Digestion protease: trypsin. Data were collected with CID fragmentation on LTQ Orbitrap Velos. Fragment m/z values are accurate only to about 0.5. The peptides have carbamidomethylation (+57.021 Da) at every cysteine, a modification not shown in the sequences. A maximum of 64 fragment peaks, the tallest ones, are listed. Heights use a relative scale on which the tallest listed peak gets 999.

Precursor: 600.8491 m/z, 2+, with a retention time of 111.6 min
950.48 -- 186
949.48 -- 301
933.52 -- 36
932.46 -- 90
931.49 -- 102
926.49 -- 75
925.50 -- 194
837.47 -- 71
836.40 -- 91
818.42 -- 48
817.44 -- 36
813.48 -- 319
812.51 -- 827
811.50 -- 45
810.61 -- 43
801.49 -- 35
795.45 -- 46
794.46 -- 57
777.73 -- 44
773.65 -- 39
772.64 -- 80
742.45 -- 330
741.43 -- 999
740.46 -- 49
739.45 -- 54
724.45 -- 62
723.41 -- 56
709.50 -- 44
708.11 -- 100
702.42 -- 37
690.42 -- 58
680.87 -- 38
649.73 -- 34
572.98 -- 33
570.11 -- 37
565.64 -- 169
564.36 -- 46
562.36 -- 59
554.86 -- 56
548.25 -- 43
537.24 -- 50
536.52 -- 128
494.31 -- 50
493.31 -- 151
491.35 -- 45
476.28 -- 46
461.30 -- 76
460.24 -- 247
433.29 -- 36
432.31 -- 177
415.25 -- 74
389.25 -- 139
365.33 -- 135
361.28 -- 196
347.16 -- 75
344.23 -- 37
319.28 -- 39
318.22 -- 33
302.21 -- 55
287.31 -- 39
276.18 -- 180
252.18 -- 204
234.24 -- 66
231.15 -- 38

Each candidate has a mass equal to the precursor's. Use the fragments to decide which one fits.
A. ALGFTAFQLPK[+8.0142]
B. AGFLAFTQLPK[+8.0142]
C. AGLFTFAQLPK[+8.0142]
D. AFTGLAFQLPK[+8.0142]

Selected: B, AGFLAFTQLPK[+8.0142]. Matched b and y ions stand at 9 for A, 14 for B, 11 for C and 8 for D.

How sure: 99%
Fragment annotation: y2 252.18; y3 365.33; y4 493.31; y6 741.43; y7 812.51; y8 925.50; y10++ 565.64; b3 276.18; b4 389.25; b5 460.24; b8 836.40; b9 949.48; y2-H2O 234.24; y4-NH3 476.28; y6-H2O 723.41; y6-NH3 724.45; y7-H2O 794.46; b7-H2O 690.42; b8-H2O 818.42; b9-H2O 931.49; a4 361.28; b5 isotope 461.30; y4 isotope 494.31; y6 isotope 742.45; y7 isotope 813.48; y8 isotope 926.49; b9 isotope 950.48